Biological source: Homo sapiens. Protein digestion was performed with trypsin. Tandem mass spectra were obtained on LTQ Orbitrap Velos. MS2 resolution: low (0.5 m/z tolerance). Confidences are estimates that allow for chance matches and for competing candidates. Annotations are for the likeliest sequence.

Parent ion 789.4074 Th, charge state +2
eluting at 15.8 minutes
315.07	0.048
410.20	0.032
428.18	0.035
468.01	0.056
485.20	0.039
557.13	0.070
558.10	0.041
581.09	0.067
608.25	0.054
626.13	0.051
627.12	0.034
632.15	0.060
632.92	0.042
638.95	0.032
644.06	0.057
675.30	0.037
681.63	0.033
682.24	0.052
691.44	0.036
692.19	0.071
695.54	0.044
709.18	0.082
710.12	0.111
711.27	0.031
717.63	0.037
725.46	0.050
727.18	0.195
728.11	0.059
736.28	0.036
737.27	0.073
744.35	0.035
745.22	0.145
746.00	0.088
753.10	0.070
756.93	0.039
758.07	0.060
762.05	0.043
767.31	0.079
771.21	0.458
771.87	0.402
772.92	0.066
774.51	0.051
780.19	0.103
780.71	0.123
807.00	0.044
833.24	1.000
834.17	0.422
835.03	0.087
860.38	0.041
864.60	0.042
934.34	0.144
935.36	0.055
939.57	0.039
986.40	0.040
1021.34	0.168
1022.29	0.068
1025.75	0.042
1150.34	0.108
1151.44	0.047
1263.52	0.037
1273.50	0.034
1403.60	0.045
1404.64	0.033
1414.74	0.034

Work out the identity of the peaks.
736.28 (y6), 833.24 (y7), 934.34 (y8), 1021.34 (y9), 1150.34 (y10), 1263.52 (y11), 632.15 (y11(2+)), 315.07 (b3), 428.18 (b4), 557.13 (b5), 644.06 (b6), 745.22 (b7), 1403.60 (b13), 410.20 (b4-H2O), 626.13 (b6-H2O), 727.18 (b7-H2O), 780.19 (p-H2O(2+)), 834.17 (y7 isotope), 935.36 (y8 isotope), 1022.29 (y9 isotope), 1151.44 (y10 isotope), 1404.64 (b13 isotope)

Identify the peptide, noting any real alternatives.
#1 SQVLESTPPPHVMR (0.99)

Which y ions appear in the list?
y6, y7, y8, y9, y10 and y11.